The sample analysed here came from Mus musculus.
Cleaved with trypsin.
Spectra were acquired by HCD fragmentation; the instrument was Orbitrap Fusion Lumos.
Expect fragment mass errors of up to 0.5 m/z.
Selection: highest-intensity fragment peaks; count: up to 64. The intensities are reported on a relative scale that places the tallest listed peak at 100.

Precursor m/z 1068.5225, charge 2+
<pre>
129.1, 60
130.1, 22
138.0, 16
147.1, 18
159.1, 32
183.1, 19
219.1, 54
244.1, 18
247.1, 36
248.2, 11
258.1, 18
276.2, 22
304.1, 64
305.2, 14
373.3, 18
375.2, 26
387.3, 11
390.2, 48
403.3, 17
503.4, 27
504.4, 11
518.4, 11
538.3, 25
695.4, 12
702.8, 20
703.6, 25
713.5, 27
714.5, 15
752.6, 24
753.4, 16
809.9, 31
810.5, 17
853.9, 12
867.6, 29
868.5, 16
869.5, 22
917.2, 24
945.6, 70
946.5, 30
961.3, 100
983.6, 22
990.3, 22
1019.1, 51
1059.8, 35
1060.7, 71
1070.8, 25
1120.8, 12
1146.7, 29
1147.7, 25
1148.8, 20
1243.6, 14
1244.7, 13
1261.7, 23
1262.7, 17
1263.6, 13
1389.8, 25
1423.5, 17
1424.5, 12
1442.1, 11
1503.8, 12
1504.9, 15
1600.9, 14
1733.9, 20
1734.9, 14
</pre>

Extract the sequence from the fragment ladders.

Precursor m/z = 1068.5225, charge = 2+, neutral mass = 2135.030 Da.

y series read C-terminus first; origin at water plus a proton (19.018):
y1 147.1: +128.1 = K/Q
y3 390.2: +243.1 = a gap consistent with D + K/Q, or E + N, or G + W, or R + S
y4 503.4: +113.2 = L/I
y6 713.5: +210.1 = a gap consistent with L/I + P
y7 869.5: +156.0 = R
y8 983.6: +114.1 = N
y9 1146.7: +163.1 = Y
y10 1261.7: +115.0 = D
y11 1389.8: +128.1 = K/Q
y12 1503.8: +114.0 = N
y14 1733.9: +230.1 = a gap consistent with D + D, or E + T, or M + V
Delta mass, final y ion to intact peptide (MH+): 402.1 = a gap of unknown composition

We read the b series from the N-terminus, starting from a proton (1.007):
b2 247.1: +246.1 = a gap consistent with D + M, or F + V, or M(+15.99) + V
b3 304.1: +57.0 = G
b4 403.3: +99.2 = V
b5 518.4: +115.1 = D
b ion 990.3: +471.9 = a gap of unknown composition
b ion 1423.5: +433.2 = a gap of unknown composition

Between the cleavages of b 518.4 and y 1503.8, by the precursor mass: 114.8 = D

These steps get as far as [gap 246.1]GVDDN(K/Q)DYNR[gap 210.1]L[gap 243.1](K/Q), leaving the gaps open. Each L may be isoleucine.

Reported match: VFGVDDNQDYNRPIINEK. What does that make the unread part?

VF weighs 246.137, for the gap of 246.1.
PI weighs 210.137, for the gap of 210.1.
NE weighs 243.086, for the gap of 243.1.
The peptide's calculated mass is 2135.028 Da.

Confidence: 99%
Marked peaks:
129.1,y1-H2O
147.1,y1
219.1,a2
247.1,b2
258.1,y2-H2O
276.2,y2 or a3
304.1,b3
373.3,y3-NH3
375.2,a4
390.2,y3
403.3,b4
503.4,y4
504.4,y4 M+1
518.4,b5
695.4,y6-H2O or y11 2+
713.5,y6
714.5,y6 M+1
752.6,y12 2+
809.9,y13 2+
867.6,y14 2+
869.5,y7
917.2,y15 2+
945.6,y16 2+
983.6,y8
990.3,b9
1019.1,y17 2+
1059.8,precursor-H2O 2+
1146.7,y9
1147.7,y9 M+1
1243.6,y10-H2O
1244.7,y10-H2O M+1
1261.7,y10
1262.7,y10 M+1
1389.8,y11
1423.5,b12
1424.5,b12 M+1
1503.8,y12
1600.9,y13-H2O
1733.9,y14
1734.9,y14 M+1